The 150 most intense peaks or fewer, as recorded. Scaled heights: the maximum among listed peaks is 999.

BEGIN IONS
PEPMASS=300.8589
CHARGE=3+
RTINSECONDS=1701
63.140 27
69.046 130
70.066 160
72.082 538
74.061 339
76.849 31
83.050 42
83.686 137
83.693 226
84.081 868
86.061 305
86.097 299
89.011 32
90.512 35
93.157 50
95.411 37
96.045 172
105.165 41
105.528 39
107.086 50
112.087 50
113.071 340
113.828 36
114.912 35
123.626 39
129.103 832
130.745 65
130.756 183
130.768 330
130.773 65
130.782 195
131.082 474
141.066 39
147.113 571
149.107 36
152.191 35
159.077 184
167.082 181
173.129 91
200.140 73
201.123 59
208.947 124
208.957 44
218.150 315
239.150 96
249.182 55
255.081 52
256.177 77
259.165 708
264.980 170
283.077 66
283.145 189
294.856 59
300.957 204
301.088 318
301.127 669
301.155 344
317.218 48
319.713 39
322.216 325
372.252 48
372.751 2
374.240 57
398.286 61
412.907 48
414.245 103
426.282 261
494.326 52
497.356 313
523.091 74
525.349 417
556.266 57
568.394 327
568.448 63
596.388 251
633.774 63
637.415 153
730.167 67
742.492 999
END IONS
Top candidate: GTVRIGVAK [99%]
Chemical formula: C39H73N13O11
Explained intensity: 44%
Source protein: Multiple PDZ domain protein (MPDZ, O75970)
Taxon: Homo sapiens
Precursor neutral mass: 899.555 Da
Labelled peaks: 742.492 -> y7+; 84.081 -> imm. K-NH3; 129.103 -> y1-H2O+; 147.113 -> y1+; 72.082 -> imm. V; 131.082 -> a2+; 74.061 -> y1++; 322.216 -> y6++; 218.150 -> y2+; 86.097 -> imm. L/I; 426.282 -> VRIG internal; 159.077 -> b2+; 414.245 -> b4+; 200.140 -> y2-H2O+; 294.856 -> precursor-H2O+++; 201.123 -> y2-NH3+; 374.240 -> y4+; 112.087 -> imm. R-NH3; 317.218 -> y3+; 141.066 -> b2-H2O+

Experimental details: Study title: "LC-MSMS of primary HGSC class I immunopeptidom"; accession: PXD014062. Taxon: Homo sapiens. The sample: material: ovarian tumor tissue; clinical group: high-grade serous ovarian carcinoma; extract: MHC class I immunoprecipitated peptides (W6/32). The peptides were not produced by a protease digestion step. Instrument of acquisition: Q Exactive HF.